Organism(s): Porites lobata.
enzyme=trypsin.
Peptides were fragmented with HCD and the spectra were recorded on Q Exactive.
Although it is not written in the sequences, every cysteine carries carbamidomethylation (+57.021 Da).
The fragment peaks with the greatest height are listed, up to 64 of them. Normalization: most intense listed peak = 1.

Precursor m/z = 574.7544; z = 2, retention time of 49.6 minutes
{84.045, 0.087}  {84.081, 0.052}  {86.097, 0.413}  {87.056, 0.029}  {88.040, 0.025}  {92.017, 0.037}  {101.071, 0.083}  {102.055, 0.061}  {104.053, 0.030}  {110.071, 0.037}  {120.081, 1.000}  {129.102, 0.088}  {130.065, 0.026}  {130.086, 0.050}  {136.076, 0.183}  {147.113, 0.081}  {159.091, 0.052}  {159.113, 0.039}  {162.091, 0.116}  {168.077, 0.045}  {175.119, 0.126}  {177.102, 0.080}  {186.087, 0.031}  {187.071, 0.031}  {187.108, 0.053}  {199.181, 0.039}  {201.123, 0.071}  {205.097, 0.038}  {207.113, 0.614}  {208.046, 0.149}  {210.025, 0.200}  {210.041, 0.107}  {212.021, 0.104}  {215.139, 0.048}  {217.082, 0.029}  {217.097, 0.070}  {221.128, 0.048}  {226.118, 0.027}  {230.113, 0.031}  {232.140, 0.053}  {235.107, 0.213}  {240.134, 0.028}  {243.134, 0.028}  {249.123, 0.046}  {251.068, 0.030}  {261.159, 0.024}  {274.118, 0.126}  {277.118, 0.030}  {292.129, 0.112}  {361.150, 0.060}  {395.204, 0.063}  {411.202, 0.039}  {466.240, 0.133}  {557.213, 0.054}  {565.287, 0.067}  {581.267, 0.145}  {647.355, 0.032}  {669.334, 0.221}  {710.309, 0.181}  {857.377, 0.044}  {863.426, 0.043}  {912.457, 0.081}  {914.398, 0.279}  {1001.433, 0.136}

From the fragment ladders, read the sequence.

Given a precursor m/z of 574.7544 and a charge of 2+, the neutral mass equals 1147.494 Da.

y ions: C-terminus first, starting mass water plus a proton (19.018):
y1 175.119: +156.101 = R
y2 232.140: +57.021 = G
y3 395.204: +163.064 = Y
y4 466.240: +71.036 = A
y5 581.267: +115.027 = D
y6 710.309: +129.042 = E
y7 857.377: +147.068 = F
y8 914.398: +57.021 = G
y9 1001.433: +87.035 = S
Delta mass, final y ion to intact peptide (MH+): 147.07 = F

b series read N-terminus first; origin at a proton (1.007):
b2 235.107: +234.100 = a gap that may be A + Y, or F + S, or H + P (this step gives no order)
b3 292.129: +57.022 = G

The matching peptide is FSGFEDAYGR; 1147.493 Da is its calculated mass.

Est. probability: 99%
Assigned peaks: F immonium at 120.081; a(2) at 207.113; y(8) at 914.398; b(2) at 235.107; Y immonium at 136.076; y(6) at 710.309; y(5) at 581.267; y(9) at 1001.433; y(4) at 466.240; y(1) at 175.119; b(3)-H2O at 274.118; b(3) at 292.129; E-H2O immonium at 84.045; int(GF-CO) at 177.102; b(2)-H2O at 217.097; y(3) at 395.204; E immonium at 102.055; y(2) at 232.140; int(FE-CO) at 249.123; y(7) at 857.377; int(GF) at 205.097; int(DA) at 187.071; int(FE) at 277.118; D immonium at 88.040